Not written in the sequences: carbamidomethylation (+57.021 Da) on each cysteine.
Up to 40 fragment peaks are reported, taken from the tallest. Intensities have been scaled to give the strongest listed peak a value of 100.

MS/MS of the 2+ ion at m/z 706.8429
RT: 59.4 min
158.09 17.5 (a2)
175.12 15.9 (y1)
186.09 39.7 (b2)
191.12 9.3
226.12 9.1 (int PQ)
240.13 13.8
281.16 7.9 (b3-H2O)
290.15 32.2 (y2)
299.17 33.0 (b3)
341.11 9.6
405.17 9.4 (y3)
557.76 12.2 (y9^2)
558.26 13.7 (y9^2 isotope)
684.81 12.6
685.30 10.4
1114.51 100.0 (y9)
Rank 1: NALPQQQLDDDR (0.90)
Error: +1.5 ppm
Explained intensity: 84%
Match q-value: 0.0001
Species: Pseudomonas aeruginosa
Observed mass: 1411.671 Da

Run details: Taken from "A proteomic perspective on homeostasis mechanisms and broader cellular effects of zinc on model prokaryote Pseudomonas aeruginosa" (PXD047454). Sample species: Pseudomonas aeruginosa PAO1. Sample conditions: material: cells; medium: M9 minimal medium; time: 16 h (mid-log phase). enzyme=trypsin. Instrument of acquisition: Q Exactive.